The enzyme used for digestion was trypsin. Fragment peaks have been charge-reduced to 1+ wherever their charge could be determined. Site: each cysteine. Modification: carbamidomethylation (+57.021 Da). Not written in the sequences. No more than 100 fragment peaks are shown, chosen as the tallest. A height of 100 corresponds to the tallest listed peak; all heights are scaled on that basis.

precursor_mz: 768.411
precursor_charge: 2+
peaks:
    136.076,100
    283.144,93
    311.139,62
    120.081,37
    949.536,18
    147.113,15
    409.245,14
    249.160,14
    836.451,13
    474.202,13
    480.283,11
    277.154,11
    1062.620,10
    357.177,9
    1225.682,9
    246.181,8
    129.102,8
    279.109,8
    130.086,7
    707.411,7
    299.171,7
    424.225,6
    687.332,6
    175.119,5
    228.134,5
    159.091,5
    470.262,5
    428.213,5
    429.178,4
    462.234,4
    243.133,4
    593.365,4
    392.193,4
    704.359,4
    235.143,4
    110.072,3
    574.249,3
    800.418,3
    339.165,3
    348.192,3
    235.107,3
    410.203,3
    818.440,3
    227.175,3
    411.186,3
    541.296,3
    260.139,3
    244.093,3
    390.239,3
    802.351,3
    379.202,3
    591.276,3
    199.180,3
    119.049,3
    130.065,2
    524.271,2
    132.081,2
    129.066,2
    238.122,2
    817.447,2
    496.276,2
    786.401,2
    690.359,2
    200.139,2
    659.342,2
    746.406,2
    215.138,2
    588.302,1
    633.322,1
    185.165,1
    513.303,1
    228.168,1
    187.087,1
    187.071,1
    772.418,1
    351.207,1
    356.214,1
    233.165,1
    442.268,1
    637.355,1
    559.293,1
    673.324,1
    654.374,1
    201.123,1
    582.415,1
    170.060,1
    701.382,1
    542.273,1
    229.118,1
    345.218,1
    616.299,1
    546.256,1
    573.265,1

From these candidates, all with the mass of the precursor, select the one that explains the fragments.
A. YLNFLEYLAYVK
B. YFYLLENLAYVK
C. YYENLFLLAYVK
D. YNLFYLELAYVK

B, peptide YFYLLENLAYVK.

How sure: firm, 99%
Matched peaks:
immonium F	120.08
y1-H2O	129.10
y1-NH3	130.09
immonium Y	136.08
y1	147.11
internal LL-CO	199.18
internal NL-CO	200.14
internal LE-CO	215.14
internal LL	227.18
internal NL	228.13
y2-H2O	228.17
internal AY	235.11
internal LE	243.13
internal EN	244.09
y2	246.18
internal YL-CO	249.16
internal YL	277.15
a2	283.14
internal NLA	299.17
b2	311.14
internal LEN-H2O	339.17
internal LAY	348.19
internal LEN	357.18
internal YLL	390.24
y3	409.25
internal FYL	424.23
internal ENLA	428.21
internal NLAY	462.23
internal LLEN	470.26
b3	474.20
y4	480.28
y5	593.37
y6	707.41
y7-H2O	818.44
y7	836.45
y8	949.54
y9	1062.62
y10	1225.68